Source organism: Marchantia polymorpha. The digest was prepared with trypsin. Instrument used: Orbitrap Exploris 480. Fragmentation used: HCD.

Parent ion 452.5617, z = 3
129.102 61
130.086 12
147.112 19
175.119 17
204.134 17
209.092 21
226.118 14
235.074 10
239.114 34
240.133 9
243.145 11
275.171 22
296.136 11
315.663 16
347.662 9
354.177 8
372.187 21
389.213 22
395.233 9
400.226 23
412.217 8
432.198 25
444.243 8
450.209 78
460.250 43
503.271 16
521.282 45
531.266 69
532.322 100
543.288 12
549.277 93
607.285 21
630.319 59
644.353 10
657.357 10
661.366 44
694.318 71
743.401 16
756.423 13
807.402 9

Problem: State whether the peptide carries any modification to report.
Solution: Yes, oxidation on M9.

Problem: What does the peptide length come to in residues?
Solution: Residues: 14.

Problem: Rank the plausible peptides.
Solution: HTGPGVLSM[+15.9949]ANAGK
Reliability: near certain, 99%

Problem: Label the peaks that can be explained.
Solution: 147.11: y1; 204.13: y2; 275.17: y3; 389.21: y4; 460.25: y5; 607.29: y6; 694.32: y7; 347.66: y7++; 807.40: y8; 239.11: b2; 296.14: b3; 450.21: b5; 549.28: b6; 129.10: y1-H2O; 130.09: y1-NH3; 372.19: y4-NH3; 543.29: y6-CH4SO; 630.32: y7-CH4SO; 315.66: y7-CH4SO++; 743.40: y8-CH4SO; 432.20: b5-H2O; 531.27: b6-H2O; 644.35: b7-H2O; 521.28: a6; 235.07: int(SM[+15.9949])

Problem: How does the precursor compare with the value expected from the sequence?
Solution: From the calculated m/z, 452.5627, an error of -2.3 ppm follows.